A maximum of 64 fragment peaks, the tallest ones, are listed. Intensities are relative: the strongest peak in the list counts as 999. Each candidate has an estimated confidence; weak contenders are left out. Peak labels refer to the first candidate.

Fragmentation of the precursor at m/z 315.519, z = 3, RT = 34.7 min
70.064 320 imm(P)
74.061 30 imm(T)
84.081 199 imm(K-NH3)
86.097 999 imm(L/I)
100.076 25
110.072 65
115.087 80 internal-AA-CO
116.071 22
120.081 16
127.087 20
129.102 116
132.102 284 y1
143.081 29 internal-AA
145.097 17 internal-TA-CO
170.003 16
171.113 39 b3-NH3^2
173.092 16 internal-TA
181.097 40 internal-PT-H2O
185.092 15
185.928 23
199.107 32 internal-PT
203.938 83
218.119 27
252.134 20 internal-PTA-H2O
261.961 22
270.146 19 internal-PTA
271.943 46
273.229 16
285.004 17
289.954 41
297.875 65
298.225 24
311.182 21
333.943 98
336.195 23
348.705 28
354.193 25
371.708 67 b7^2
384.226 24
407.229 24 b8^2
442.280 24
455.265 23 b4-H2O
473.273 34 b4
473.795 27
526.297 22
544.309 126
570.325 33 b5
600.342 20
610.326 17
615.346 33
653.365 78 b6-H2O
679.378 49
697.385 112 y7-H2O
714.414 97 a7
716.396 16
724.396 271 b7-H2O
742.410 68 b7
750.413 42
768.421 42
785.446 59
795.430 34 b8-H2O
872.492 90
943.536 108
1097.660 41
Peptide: KTKDPTAAL
How sure: near certain
Elemental formula: C41H73N11O14
Calculated monoisotopic mass: 943.5338 Da
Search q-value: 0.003
Organism: Homo sapiens
Order taken from the database: K1-D4, T6-A7

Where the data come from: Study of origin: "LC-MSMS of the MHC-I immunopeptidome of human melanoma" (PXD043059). Species of origin: Homo sapiens. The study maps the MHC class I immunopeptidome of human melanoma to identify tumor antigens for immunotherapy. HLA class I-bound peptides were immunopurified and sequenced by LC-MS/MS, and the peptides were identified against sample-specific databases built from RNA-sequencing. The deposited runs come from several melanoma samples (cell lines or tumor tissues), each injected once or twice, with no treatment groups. Recorded for this sample: extract: MHC class I immunoprecipitated peptides. Peptides analyzed as is, no protease digest. Spectrometer: orbitrap.